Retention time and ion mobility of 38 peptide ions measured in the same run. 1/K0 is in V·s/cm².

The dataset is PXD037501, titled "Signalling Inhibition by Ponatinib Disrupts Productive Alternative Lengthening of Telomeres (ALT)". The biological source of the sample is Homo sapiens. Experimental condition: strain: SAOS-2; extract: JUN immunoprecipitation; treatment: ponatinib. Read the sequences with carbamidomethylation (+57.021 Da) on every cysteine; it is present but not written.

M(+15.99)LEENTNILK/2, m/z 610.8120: 30.8 min, 1/K0 0.868
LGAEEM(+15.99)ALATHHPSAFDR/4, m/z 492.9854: 30.0 min, 1/K0 0.775
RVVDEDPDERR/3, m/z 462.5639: 10.1 min, 1/K0 0.738
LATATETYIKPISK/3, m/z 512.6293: 32.0 min, 1/K0 0.802
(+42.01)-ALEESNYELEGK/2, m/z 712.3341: 40.5 min, 1/K0 0.927
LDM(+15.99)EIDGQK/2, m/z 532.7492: 16.1 min, 1/K0 0.805
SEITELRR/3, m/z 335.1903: 14.7 min, 1/K0 0.659
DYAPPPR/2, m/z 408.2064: 13.9 min, 1/K0 0.788
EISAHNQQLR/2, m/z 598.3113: 11.5 min, 1/K0 0.873
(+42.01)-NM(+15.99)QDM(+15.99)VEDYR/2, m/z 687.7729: 22.7 min, 1/K0 0.901
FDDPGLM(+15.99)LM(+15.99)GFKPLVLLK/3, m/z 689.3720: 80.8 min, 1/K0 0.950
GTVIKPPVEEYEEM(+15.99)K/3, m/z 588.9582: 33.3 min, 1/K0 0.772
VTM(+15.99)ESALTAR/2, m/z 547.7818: 16.4 min, 1/K0 0.822
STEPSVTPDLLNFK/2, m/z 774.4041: 68.7 min, 1/K0 0.959
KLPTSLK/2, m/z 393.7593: 13.3 min, 1/K0 0.738
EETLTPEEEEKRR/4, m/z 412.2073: 12.8 min, 1/K0 0.695
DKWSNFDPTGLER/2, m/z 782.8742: 50.4 min, 1/K0 0.961
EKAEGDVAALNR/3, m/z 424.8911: 15.0 min, 1/K0 0.717
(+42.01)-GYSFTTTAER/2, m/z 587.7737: 34.3 min, 1/K0 0.876
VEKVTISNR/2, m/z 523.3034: 32.8 min, 1/K0 0.809
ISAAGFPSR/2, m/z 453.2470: 24.9 min, 1/K0 0.750
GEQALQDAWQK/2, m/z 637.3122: 30.0 min, 1/K0 0.883
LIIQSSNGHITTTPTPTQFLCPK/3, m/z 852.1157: 64.3 min, 1/K0 0.902
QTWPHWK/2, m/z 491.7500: 24.6 min, 1/K0 0.766
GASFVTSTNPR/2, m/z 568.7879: 20.6 min, 1/K0 0.877
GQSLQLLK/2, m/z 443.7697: 30.8 min, 1/K0 0.769
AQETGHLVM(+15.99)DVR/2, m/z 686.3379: 17.3 min, 1/K0 0.949
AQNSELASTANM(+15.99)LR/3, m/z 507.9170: 29.0 min, 1/K0 0.805
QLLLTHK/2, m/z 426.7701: 13.9 min, 1/K0 0.762
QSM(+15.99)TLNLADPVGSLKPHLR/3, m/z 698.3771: 54.8 min, 1/K0 0.873
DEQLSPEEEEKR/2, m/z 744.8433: 15.2 min, 1/K0 0.915
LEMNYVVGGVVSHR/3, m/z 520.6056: 46.9 min, 1/K0 0.778
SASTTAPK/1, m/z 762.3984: 14.9 min, 1/K0 0.979
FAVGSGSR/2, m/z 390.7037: 13.1 min, 1/K0 0.723
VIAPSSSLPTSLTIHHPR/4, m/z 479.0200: 40.4 min, 1/K0 0.750
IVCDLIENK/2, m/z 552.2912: 33.1 min, 1/K0 0.832
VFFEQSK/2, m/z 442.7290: 24.5 min, 1/K0 0.750
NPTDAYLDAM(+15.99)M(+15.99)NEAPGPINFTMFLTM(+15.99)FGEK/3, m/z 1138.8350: 89.7 min, 1/K0 1.058